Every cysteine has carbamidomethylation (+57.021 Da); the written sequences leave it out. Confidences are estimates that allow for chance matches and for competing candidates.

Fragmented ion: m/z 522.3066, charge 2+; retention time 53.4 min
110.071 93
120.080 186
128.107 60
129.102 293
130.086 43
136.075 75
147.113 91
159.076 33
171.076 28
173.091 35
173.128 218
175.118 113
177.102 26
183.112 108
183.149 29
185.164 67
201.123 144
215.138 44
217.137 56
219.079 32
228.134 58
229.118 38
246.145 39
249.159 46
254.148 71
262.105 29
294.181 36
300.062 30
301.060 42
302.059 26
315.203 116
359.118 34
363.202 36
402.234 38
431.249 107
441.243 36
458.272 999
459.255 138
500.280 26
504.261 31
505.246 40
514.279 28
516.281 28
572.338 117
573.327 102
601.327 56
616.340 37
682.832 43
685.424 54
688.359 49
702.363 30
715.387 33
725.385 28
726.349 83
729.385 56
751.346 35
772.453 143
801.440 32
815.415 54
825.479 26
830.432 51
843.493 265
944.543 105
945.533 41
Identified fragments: 147.113 = y1, 315.203 = y3, 402.234 = y4, 459.255 = y5, 572.338 = y6, 685.424 = y7, 772.453 = y8, 843.493 = y9, 944.543 = y10, 201.123 = b2, 129.102 = y1-H2O, 130.086 = y1-NH3, 441.243 = y5-H2O, 825.479 = y9-H2O, 183.112 = b2-H2O, 254.148 = b3-H2O, 173.128 = a2
Possible peptides:
  VTASLLGSPAK, probability 0.99
PTMs: none | Formula: C46H82N12O15 | Calculated mass: 1042.6023 Da | Bond coverage: 9 of 10 | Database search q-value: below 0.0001 | Measured neutral mass: 1042.599 Da

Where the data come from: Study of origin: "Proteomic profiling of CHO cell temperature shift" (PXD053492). Organism: Cricetulus griseus. Experimental condition: strain: CHO-K1 (monoclonal antibody producing); material: cells; medium: SFM-II; treatment: 37 °C (no shift). Proteins were digested with trypsin. Precursors were fragmented using HCD; instrument: Orbitrap Eclipse.